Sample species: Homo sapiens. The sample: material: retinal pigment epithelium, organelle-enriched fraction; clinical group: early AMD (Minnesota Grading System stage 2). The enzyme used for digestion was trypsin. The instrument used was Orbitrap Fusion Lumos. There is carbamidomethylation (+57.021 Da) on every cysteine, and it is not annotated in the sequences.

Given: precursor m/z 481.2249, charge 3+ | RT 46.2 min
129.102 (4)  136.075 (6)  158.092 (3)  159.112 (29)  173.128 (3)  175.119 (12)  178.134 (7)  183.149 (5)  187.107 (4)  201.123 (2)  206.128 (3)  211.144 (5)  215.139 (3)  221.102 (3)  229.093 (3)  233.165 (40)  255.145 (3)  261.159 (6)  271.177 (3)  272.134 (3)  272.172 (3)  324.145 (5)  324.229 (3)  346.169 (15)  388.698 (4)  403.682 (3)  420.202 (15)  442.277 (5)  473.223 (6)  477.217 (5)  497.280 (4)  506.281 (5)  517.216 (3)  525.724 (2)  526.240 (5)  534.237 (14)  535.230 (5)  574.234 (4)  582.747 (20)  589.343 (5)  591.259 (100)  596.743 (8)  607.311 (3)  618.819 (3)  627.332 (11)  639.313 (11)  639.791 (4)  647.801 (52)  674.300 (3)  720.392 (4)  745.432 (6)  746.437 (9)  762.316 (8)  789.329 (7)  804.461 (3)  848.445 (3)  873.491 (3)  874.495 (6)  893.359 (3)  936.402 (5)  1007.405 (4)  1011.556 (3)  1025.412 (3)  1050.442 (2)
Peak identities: 175.119 y1 +R, 420.202 y3 +MN, 535.230 y4 +D, 346.169 y5^2 +R, 403.682 y6^2 +D, 477.217 y7^2 +F, 534.237 y8^2 +N, 591.259 y9^2 +N, 647.801 y10^2 +L, 261.159 b2 +FL, 158.092 y1-17, 272.134 y2-17, 517.216 y4-18, 674.300 y5-17, 789.329 y6-17, 936.402 y7-17, 1050.442 y8-17, 525.724 y8-17^2, 582.747 y9-17^2, 233.165 a2, 229.093 int NN
Best hit: FLNNFDRDMNR (prob. 0.99)
Modified residues: none
Molecular formula: C61H92N20O19S
Calculated mass: 1440.6568 Da
Explained intensity: 59%
Species: Homo sapiens
Residues whose order the peaks leave open: M9-N10